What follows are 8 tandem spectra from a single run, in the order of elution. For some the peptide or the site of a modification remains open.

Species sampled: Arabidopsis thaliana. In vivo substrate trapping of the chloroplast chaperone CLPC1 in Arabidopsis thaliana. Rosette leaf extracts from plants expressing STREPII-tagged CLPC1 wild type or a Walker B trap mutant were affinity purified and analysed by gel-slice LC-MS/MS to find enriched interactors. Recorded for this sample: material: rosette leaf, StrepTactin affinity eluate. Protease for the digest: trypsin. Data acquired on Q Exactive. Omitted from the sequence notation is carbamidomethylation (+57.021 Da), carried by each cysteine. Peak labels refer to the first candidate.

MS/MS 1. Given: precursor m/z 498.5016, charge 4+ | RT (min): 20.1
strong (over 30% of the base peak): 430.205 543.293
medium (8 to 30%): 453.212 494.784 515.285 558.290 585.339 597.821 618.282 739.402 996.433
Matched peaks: 430.205 b4, 543.293 b5, 996.433 y8, 453.212 y3, 739.402 b7, 618.282 y10-NH3++
Top candidate: RTGDLPVQKEGEEVDYR
Probability correct: 0.90
Also possible: n/a
Modifications: none; Molecular formula: C84H135N25O31; Calculated mass: 1989.9756 Da; Mass error: +0.9 ppm; Intensity explained: 75%; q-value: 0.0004; Measured neutral mass: 1989.977 Da; Order not fixed by the main ion series: R1-D4, P6-V7, Q8-K9, E10-V14, D15-R17

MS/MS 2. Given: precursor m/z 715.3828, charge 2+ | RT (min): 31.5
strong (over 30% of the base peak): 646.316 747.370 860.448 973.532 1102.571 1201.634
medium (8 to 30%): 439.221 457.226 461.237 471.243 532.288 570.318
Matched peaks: 747.370 y8, 860.448 y9, 973.532 y10, 1102.571 y11, 1201.634 y12, 646.316 y7, 439.221 b4-H2O, 457.226 b4, 461.237 y5, 570.318 b5
Top candidate: EVVELLTNAADGAK
Probability correct: 0.99
Also possible: n/a
Modifications: none; Molecular formula: C61H104N16O23; Calculated mass: 1428.7460 Da; Mass error: +3.5 ppm; Intensity explained: 94%; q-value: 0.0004; Measured neutral mass: 1428.751 Da; Order not fixed by the main ion series: E1-V2, N8-A9, A10-K14

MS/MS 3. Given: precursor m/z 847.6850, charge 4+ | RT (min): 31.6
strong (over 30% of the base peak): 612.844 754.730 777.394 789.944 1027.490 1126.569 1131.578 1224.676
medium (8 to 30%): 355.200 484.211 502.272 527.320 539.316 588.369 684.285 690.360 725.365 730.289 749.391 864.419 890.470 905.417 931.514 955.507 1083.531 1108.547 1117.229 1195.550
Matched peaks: 1224.676 y12, 1126.569 b10, 1131.578 y21++, 612.844 y12++, 754.730 y21+++, 1027.490 b9, 789.944 y15++, 931.514 y9, 684.285 int PQEEAE, 1108.547 b10-H2O, 905.417 b16++, 588.369 y6, 355.200 int EKP
Top candidate: LEDTEKPVDVPQEEAEPKEPPVDEVIAASVK
Probability correct: 0.60
Also possible: n/a
Measured neutral mass: 3386.711 Da

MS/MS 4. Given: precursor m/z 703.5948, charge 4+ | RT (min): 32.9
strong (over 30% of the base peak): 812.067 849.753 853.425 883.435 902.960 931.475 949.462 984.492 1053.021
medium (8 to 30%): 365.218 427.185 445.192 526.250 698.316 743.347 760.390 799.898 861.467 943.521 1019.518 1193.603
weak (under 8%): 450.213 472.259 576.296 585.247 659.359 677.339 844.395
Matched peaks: 849.753 y23+++, 984.492 y18++, 883.435 y24+++, 902.960 y17++, 812.067 y22+++, 1053.021 y19++, 853.425 y16++, 949.462 y9, 760.390 y14++, 445.192 int TIDD, 365.218 y3, 659.359 y12++
Top candidate: YTIDDVHYVADSDRLVPAGETEFAK
Probability correct: 0.90
Also possible: n/a
Modifications: none; Molecular formula: C125H187N31O43; Calculated mass: 2810.3399 Da; Mass error: +3.6 ppm; Intensity explained: 69%; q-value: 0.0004; Measured neutral mass: 2810.350 Da; Order not fixed by the main ion series: D4-V6, A10-D11, S12-D13, R14-V16, P17-E22, F23-K25

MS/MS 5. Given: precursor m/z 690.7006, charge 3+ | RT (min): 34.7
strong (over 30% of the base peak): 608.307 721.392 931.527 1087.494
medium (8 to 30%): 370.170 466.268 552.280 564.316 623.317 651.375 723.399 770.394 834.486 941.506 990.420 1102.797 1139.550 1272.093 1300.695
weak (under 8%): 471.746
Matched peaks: 931.527 y8, 721.392 y6, 608.307 y5, 466.268 y8++, 834.486 y7, 1139.550 b10, 1300.695 y12, 552.280 int FEKF, 623.317 b5, 370.170 int PGSQ, 770.394 b6
Top candidate: FAFEKFPGSQPLLTTQMK
Probability correct: 0.90
Also possible: n/a
Modifications: none; Molecular formula: C97H148N22O26S; Calculated mass: 2069.0656 Da; Mass error: +6.9 ppm; Intensity explained: 70%; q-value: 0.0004; Measured neutral mass: 2069.080 Da; Order not fixed by the main ion series: F1-K5, P7-Q10, T14-K18

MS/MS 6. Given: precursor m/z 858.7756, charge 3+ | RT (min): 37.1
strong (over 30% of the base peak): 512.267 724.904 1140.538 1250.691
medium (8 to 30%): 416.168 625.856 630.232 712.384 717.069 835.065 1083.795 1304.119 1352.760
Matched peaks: 1250.691 y11, 512.267 y4, 625.856 y11++, 712.384 y6
Top candidate: ATQDQIAYFGQTPSQLLTVPHMK
Probability correct: 0.60
Also possible: n/a
Measured neutral mass: 2573.305 Da

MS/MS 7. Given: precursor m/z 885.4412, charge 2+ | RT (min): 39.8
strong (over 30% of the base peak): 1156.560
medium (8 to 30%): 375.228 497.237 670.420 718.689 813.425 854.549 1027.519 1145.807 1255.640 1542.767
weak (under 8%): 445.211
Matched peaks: 1156.560 y9, 1255.640 y10, 1027.519 y8, 813.425 y6, 497.237 b5-H2O
Top candidate: VEANTVEDVYQFVTR
Probability correct: 0.90
Also possible: n/a
Modifications: none; Molecular formula: C78H120N20O27; Calculated mass: 1768.8632 Da; Mass error: +2.6 ppm; Intensity explained: 68%; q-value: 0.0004; Measured neutral mass: 1768.868 Da; Order not fixed by the main ion series: V1-T5, D8-V9, Y10-R15

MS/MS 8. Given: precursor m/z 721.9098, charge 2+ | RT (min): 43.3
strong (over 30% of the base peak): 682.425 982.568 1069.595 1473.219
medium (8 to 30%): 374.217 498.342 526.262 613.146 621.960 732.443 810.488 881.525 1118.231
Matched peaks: 682.425 y6, 1069.595 y10, 982.568 y9, 810.488 y7, 881.525 y8
Top candidate: (+42.01)-AIFSTAQPLSLPR
Probability correct: 0.90
Also possible: n/a
Modifications: acetylation on the N-terminus; Molecular formula: C66H107N17O19; Calculated mass: 1441.7929 Da; Mass error: +8.4 ppm; Intensity explained: 59%; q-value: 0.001; Protein's organism: Arabidopsis thaliana; Measured neutral mass: 1441.805 Da; Order not fixed by the main ion series: A1-F3, P8-R13